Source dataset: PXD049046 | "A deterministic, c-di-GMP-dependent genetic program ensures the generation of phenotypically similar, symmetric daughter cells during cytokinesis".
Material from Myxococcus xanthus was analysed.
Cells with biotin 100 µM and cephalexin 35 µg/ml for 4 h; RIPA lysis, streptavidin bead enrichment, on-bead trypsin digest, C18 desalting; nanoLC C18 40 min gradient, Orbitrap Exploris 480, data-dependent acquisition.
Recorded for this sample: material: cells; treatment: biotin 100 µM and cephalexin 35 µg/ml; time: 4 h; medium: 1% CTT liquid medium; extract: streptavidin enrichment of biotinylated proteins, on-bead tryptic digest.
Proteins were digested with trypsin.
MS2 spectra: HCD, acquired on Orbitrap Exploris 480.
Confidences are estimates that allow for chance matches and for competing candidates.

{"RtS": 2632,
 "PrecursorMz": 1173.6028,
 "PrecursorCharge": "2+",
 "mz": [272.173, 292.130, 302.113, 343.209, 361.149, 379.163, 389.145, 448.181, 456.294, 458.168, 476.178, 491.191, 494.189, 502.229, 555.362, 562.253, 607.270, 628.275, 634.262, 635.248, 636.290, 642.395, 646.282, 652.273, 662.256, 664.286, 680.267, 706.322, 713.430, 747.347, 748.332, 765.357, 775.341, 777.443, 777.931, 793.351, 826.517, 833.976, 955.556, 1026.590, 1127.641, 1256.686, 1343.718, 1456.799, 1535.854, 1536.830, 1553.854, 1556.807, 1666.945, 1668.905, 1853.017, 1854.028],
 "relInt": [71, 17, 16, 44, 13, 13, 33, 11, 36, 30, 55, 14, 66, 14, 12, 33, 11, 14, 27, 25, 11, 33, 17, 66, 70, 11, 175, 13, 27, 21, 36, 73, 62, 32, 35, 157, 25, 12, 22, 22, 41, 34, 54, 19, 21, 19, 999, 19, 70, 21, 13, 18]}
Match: SGFSDWIPLSETAELASVLAPR
Estimated probability: 90%
Mods: none | Calculated monoisotopic mass: 2345.1903 Da | Precursor mass error: +0.3 ppm | Intensity explained: 86% | Backbone bonds with an ion: 18 of 21 | Neutral mass: 2345.191 Da | Residues whose order the peaks leave open: S1-F3, P21-R22
Ion assignments:
y2+: 272.17
b3+: 292.13
internal DW: 302.11
y3+: 343.21
b4-H2O+: 361.15
b4+: 379.16
internal SDW: 389.15
y4+: 456.29
b5-H2O+: 476.18
b5+: 494.19
internal SDWI: 502.23
y5+: 555.36
y6+: 642.40
a6+: 652.27
b6-H2O+: 662.26
b6+: 680.27
y7+: 713.43
a7+: 765.36
b7-H2O+: 775.34
b7+: 793.35
y8+: 826.52
y16++: 833.98
y9+: 955.56
y10+: 1026.59
y11+: 1127.64
y12+: 1256.69
y13+: 1343.72
y14+: 1456.80
y15-H2O+: 1535.85
y15-NH3+: 1536.83
y15+: 1553.85
y16+: 1666.95
y17+: 1853.02
y17+ iso1: 1854.03